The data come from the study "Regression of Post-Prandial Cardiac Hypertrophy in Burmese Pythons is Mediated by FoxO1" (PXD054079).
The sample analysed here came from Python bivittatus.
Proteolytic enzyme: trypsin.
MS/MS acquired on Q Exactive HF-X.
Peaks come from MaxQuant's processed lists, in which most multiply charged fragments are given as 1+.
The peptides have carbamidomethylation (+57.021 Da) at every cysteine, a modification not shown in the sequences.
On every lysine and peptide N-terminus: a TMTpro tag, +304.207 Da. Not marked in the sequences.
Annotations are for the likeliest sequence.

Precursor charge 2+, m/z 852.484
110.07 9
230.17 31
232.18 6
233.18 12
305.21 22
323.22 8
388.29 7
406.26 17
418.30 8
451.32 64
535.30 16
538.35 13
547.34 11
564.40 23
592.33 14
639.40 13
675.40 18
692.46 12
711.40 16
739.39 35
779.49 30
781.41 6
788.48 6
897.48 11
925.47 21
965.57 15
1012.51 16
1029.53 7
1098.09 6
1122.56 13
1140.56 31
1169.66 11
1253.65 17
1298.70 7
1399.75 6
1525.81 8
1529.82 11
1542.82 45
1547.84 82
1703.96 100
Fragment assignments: whole tag = 305.21 | b1 = 406.26 | y1 = 451.32 | b2 = 535.30 | y2 = 564.40 | b3 = 592.33 | y3 = 692.46 | a4 = 711.40 | b4 = 739.39 | y4 = 779.49 | a5 = 897.48 | b5 = 925.47 | y5 = 965.57 | b6 = 1012.51 | b7-H2O = 1122.56 | b7 = 1140.56 | y7 = 1169.66 | b8 = 1253.65 | y8 = 1298.70 | prec = 1703.96
Candidate sequences:
1. TEGFWSQIK (very high, 99%)
Mods: only the fixed ones; Chemical formula: C67[13C]14H124N14[15N]4O21; Matched intensity: 61%; Bond coverage: 8 of 8; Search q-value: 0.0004; Protein's organism: Python bivittatus; Neutral mass: 1702.953 Da; Residues the ladder does not order: none